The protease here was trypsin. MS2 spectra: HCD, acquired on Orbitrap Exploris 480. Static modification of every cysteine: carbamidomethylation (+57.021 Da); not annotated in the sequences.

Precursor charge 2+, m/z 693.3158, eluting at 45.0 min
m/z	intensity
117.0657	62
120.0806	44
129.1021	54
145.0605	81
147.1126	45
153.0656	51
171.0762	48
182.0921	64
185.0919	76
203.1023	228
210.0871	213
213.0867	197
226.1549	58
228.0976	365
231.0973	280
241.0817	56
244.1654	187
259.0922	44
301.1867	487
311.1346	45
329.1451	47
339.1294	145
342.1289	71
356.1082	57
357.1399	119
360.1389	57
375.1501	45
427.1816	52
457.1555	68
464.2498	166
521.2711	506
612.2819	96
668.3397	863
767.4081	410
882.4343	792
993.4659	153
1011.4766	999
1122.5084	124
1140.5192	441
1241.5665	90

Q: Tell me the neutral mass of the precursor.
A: Neutral mass: 1384.617 Da; formula: (m/z − 1.00728) × 2.

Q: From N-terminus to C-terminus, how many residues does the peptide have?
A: 13 residues in total.

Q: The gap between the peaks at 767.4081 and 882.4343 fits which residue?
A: Difference 115.0262, in line with aspartate (D) (residue mass 115.0269).

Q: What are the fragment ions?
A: 147.1126 y1 +K, 244.1654 y2 +P, 301.1867 y3 +G, 464.2498 y4 +Y, 521.2711 y5 +G, 668.3397 y6 +F, 767.4081 y7 +V, 882.4343 y8 +D, 1011.4766 y9 +E, 1140.5192 y10 +E, 1241.5665 y11 +T, 145.0605 b2 +GS, 375.1501 b4 +TE, 129.1021 y1-18, 226.1549 y2-18, 993.4659 y9-18, 1122.5084 y10-18, 612.2819 y11-18^2+, 228.0976 b3-18, 357.1399 b4-18, 117.0657 a2, 203.1023 internal TE-28, 213.0867 internal TE-18, 231.0973 internal TE, 241.0817 internal EE-18, 259.0922 internal EE, 342.1289 internal TEE-18, 360.1389 internal TEE, 120.0806 F immonium

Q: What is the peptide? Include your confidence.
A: GSTEEDVFGYGPK, 99%

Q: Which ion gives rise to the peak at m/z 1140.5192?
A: m/z 1140.5192 corresponds to y10, i.e. the last 10 residues (EEDVFGYGPK), charge 1+.

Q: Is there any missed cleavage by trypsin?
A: Missed cleavages: none.

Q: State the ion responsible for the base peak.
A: For m/z 1011.4766, the assignment is y9: the last 9 residues (EDVFGYGPK), charge 1+.